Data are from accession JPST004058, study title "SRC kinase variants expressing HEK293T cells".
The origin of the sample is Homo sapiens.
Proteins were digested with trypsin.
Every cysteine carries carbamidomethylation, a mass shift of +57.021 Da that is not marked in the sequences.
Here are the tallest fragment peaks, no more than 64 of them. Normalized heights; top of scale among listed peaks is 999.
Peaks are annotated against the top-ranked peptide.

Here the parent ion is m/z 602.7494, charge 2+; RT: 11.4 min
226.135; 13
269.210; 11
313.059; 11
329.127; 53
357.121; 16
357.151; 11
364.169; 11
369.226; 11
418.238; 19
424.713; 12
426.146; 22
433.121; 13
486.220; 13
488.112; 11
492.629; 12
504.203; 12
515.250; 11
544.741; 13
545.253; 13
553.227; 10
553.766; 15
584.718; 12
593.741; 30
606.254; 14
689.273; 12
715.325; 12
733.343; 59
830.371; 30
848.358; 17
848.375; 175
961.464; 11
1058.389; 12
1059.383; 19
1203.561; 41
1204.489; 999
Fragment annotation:
m/z 418.238: y3 +RDK
m/z 733.343: y6 +EAD
m/z 848.375: y7 +D
m/z 961.464: y8 +L
m/z 357.121: b2 +Y(ph)L
m/z 1058.389: b8
m/z 515.250: y4-H2O
m/z 715.325: y6-H2O
m/z 830.371: y7-H2O
m/z 329.127: a2
m/z 553.766: precursor-H3PO4 2+
m/z 593.741: precursor-H2O 2+
m/z 1204.489: precursor
Top candidate: Y(ph)LDEADRDK 99%
Mods: phosphorylation on Y1 | Mass error: +2.8 ppm | Intensity explained: 82% | Bond coverage: 5 of 8 | Protein: High mobility group protein 20A (HMG20A, Q9NP66)